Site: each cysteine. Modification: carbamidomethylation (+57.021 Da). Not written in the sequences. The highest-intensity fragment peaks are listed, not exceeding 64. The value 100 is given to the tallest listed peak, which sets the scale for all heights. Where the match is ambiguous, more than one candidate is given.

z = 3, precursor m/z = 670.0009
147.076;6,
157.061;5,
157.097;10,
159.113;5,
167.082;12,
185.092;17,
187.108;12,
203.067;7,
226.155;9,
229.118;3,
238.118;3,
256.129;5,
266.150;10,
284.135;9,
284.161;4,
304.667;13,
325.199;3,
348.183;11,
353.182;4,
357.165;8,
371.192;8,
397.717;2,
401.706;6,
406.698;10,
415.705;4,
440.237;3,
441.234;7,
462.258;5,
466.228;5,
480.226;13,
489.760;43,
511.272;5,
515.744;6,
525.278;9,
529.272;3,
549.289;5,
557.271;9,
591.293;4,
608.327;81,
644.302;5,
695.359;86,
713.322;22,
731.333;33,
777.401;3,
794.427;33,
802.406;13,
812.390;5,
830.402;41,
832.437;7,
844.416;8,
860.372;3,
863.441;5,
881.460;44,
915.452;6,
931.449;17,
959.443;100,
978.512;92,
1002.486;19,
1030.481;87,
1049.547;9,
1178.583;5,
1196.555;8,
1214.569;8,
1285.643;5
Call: DGREVSSVEAPSVSPARHQ
Chance of being right: 0.99
Close rivals: none
Modifications: none; Monoisotopic mass: 2006.9770 Da; Error: +1.9 ppm; Bond coverage: 14 of 18; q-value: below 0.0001; Species: Mus musculus; Neutral mass: 2006.981 Da; Order taken from the database: D1-V5
Explained peaks: y1 at 147.076; int(PS-CO) at 157.097; int(VS-CO) at 159.113; int(PS-H2O) at 167.082; int(PS) at 185.092; int(VS) at 187.108; int(EV) at 229.118; int(APS-H2O) at 238.118; int(APS) at 256.129; int(PSV-H2O) at 266.150; y2 at 284.135; int(PSV) at 284.161; y5^2 at 304.667; int(PAR) at 325.199; y6^2 at 348.183; b7-H2O^2 at 357.165; int(PSVS) at 371.192; y7^2 at 397.717; b8-H2O^2 at 406.698; b8^2 at 415.705; y3 at 440.237; y8^2 at 441.234; int(PARH) at 462.258; b9^2 at 480.226; y9^2 at 489.760; y4 at 511.272; b10^2 at 515.744; y10^2 at 525.278; a5 at 529.272; b5 at 557.271; y5 at 608.327; b6 at 644.302; y6 at 695.359; b7-H2O at 713.322; b7 at 731.333; y7-NH3 at 777.401; y7 at 794.427; a8 at 802.406; b8-H2O at 812.390; b8 at 830.402; y8-H2O at 863.441; y8 at 881.460; a9 at 931.449; b9 at 959.443; y9 at 978.512; a10 at 1002.486; b10 at 1030.481; y10 at 1049.547; y11 at 1178.583; b12-H2O at 1196.555; b12 at 1214.569

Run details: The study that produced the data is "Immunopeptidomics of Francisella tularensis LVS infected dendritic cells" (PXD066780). The peptides under study were measured in the absence of a protease digestion step. The instrument in this experiment was Q Exactive.